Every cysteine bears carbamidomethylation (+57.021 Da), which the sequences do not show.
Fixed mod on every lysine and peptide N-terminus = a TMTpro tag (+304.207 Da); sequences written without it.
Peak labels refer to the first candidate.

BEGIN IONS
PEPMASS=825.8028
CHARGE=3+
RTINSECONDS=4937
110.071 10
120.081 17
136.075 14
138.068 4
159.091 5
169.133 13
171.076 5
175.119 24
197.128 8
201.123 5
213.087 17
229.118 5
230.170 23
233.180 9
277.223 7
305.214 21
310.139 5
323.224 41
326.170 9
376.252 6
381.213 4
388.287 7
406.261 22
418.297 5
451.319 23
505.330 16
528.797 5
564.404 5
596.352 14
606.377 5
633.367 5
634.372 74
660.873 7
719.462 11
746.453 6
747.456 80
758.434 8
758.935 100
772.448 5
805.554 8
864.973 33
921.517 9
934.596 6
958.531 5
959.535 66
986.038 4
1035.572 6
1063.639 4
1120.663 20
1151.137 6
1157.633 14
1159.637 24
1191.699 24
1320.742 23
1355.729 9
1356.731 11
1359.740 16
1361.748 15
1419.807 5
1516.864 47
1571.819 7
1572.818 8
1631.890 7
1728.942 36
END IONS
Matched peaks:
175.119,y1
805.554,y4
934.596,y5
1063.639,y6
1120.663,y7
1191.699,y8
596.352,y8++
1320.742,y9
660.873,y9++
1419.807,y10
1516.864,y11
758.935,y11++
1631.890,y12
1728.942,y13
864.973,y13++
921.517,y14++
986.038,y15++
1035.572,y16++
406.261,b1
505.330,b2
634.372,b3
747.456,b4
959.535,b6
1355.729,b10
1151.137,b16++
606.377,a3
719.462,a4
169.133,internal PV-CO
197.128,internal PV
201.123,internal VE-CO
213.087,internal PD
229.118,internal VE
310.139,internal PDP
326.170,internal IPD
305.214,intact tag
1356.731,b10 isotope
Sequence: TVEIPDPVEAGEEVKVR
How sure: firm
PTMs: only the fixed ones
Molecular formula: C97[13C]14H185N23[15N]4O35
Intensity explained: 71%
Protein: Protein-glutamine gamma-glutamyltransferase 2 (TGM2, P21980)
Neutral mass: 2474.387 Da
Residues whose order the peaks leave open: V14-V16

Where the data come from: The sample was taken from Homo sapiens. The peptides come from proteins digested with trypsin. Instrument: Orbitrap Exploris 480; fragmentation: HCD.